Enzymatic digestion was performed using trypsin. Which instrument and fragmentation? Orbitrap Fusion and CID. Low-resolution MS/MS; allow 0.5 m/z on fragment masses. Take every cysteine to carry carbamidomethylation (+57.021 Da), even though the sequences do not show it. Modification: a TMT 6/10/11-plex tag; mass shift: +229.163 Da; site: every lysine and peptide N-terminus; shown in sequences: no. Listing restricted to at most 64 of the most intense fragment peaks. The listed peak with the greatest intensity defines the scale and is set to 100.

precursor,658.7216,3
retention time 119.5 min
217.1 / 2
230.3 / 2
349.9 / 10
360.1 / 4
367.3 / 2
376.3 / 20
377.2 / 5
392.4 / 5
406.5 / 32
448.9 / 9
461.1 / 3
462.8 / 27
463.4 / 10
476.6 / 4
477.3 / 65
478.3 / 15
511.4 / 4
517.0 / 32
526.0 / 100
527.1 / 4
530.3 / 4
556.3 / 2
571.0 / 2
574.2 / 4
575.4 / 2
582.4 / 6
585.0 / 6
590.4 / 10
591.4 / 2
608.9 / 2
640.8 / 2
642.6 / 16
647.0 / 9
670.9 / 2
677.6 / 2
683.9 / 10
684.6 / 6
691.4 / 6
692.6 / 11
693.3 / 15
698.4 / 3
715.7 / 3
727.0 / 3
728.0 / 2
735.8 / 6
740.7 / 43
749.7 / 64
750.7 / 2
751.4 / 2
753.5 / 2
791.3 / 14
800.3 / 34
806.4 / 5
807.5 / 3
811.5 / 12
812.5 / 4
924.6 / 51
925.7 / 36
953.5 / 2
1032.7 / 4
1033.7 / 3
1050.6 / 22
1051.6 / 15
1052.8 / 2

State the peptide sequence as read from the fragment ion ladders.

Neutral precursor mass: 1973.143 Da, from m/z 658.7216 at charge 3+.

y series, C-terminal residue first, counted from water plus a proton (19.018):
y1 376.3: +357.3 = K(+229.16)
y2 477.3: +101.0 = T
y3 590.4: +113.1 = L/I
y4 691.4: +101.0 = T
y5 806.4: +115.0 = D
y6 953.5: +147.1 = F
y7 1050.6: +97.1 = P
Step from the final y ion to the whole peptide (MH+): 923.6 = a gap, not read here

b series | from N-terminus | start H+ (1.007):
b1 367.3: +366.3 = H with the terminal +229.16
b2 530.3: +163.0 = Y
b4 698.4: +168.1 = a gap that fits A + P (order open)
b5 811.5: +113.1 = L/I
b6 924.6: +113.1 = L/I

These steps get as far as HY(168.1 Da)LLPFDTLTK, leaving the gaps open. L stands for leucine or isoleucine, which have the same mass.

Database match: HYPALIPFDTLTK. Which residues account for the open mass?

PA weighs 168.090, for the gap of 168.1.
The whole peptide comes to 1973.139 Da, against 1973.143 measured.

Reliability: confident
Peak labels: b4 2+ at 349.9, b1 at 367.3, y1 at 376.3, y1 13C at 377.2, b5 2+ at 406.5, b6 2+ at 462.8, y2 at 477.3, y2 13C at 478.3, b7 2+ at 511.4, y7-H2O 2+ at 517.0, y7 2+ at 526.0, b2 at 530.3, y8 2+ at 582.4, b8 2+ at 585.0, y3 at 590.4, y3 13C at 591.4, b9 2+ at 642.6, b10-H2O 2+ at 683.9, y4 at 691.4, b10 2+ at 693.3, b4 at 698.4, b11-H2O 2+ at 740.7, b11 2+ at 749.7, b12 2+ at 800.3, y5 at 806.4, y5 13C at 807.5, b5 at 811.5, b5 13C at 812.5, b6 at 924.6, b6 13C at 925.7, y6 at 953.5, y7-H2O at 1032.7, y7-H2O 13C at 1033.7, y7 at 1050.6, y7 13C at 1051.6